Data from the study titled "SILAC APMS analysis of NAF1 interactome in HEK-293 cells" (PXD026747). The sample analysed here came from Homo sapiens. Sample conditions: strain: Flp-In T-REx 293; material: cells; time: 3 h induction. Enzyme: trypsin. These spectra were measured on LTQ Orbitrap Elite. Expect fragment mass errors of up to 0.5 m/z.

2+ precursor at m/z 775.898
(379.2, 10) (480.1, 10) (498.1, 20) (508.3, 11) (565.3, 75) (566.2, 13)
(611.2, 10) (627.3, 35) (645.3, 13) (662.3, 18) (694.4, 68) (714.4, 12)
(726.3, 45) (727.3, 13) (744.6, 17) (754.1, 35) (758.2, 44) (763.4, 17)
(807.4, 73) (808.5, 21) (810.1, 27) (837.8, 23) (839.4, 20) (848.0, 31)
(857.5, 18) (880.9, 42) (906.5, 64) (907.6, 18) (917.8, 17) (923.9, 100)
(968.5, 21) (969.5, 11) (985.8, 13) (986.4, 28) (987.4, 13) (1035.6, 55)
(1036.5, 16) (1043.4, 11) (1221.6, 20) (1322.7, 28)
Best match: EVTWEVLEGEVEK(+4), 99%
Elemental formula: C69H103[2H]4N15O25; Share of listed intensity explained: 64%; Cleavages seen: 9 of 12; Protein: Lupus La protein (SSB, P05455); Observed mass: 1549.781 Da; Order not shown by the fragments: E1-V2, V11-K13
Matched peaks:
565.3,y5+
807.4,y7+
694.4,y6+
906.5,y8+
1035.6,y9+
726.3,b6-H2O+
627.3,b5-H2O+
1322.7,y11+
986.4,b8+
968.5,b8-H2O+
808.5,y7+ M+1
1221.6,y10+
839.4,b7-H2O+
498.1,b4-H2O+
907.6,y8+ M+1
857.5,b7+
1036.5,y9+ M+1
987.4,b8+ M+1
727.3,b6-H2O+ M+1
645.3,b5+
566.2,y5+ M+1
969.5,b8-H2O+ M+1
1043.4,b9+
508.3,y4+
611.2,y10++
379.2,y3+